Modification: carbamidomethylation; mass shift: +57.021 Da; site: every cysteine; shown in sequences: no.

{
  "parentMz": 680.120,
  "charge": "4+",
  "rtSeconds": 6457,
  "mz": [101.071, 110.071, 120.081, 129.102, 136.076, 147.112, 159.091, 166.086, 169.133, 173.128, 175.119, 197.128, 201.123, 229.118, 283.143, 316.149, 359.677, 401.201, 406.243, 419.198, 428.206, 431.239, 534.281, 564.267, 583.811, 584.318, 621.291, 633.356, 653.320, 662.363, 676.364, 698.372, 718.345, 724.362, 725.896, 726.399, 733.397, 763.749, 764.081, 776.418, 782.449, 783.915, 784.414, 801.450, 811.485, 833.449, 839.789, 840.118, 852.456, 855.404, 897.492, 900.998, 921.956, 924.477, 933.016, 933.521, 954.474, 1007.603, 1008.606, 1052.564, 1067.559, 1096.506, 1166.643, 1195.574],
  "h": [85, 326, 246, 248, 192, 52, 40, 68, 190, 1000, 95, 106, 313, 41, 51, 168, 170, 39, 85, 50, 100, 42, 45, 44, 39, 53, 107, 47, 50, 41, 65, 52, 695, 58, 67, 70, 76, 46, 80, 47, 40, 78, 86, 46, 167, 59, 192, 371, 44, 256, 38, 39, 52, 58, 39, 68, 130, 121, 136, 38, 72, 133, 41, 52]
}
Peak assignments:
175.119: y1+
564.267: y6+
621.291: y7+
718.345: y8+
359.677: y8++
855.404: y9+
428.206: y9++
954.474: y10+
1067.559: y11+
534.281: y11++
1166.643: y12+
583.811: y12++
633.356: y13++
733.397: y15++
783.915: y16++
833.449: y17++
897.492: y18++
933.016: y19++
763.749: y23+++
801.450: y24+++
839.789: y25+++
201.123: b2+
316.149: b3+
924.477: b9+
1052.564: b10+
662.363: b13++
776.418: b15++
419.198: y9-H2O++
173.128: a2+
229.118: internal DL
401.201: internal VTAE
110.071: imm(H)
584.318: y12++ isotope
764.081: y23+++ isotope
784.414: y16++ isotope
840.118: y25+++ isotope
933.521: y19++ isotope
First choice: TVDLSSHLAKVTAEVVLVHPGGGSTSR - 0.99
Mods: none
Elemental formula: C117H197N35O39
Calculated monoisotopic mass: 2716.4508 Da
Share of listed intensity explained: 67%
Source protein: Dolichyl-diphosphooligosaccharide--protein glycosyltransferase subunit 1 (Rpn1, Q91YQ5)
Residues the ladder does not order: T1-V2, S5-L8, G22-S26

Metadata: The origin of the sample is Mus musculus. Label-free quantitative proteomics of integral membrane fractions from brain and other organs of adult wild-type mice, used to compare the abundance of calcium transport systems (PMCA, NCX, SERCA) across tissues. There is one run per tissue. Conditions of this sample: genotype: wild type; material: lung; extract: integral membrane fraction (carbonate-extracted); time: adult. Peptides were produced with trypsin as the protease.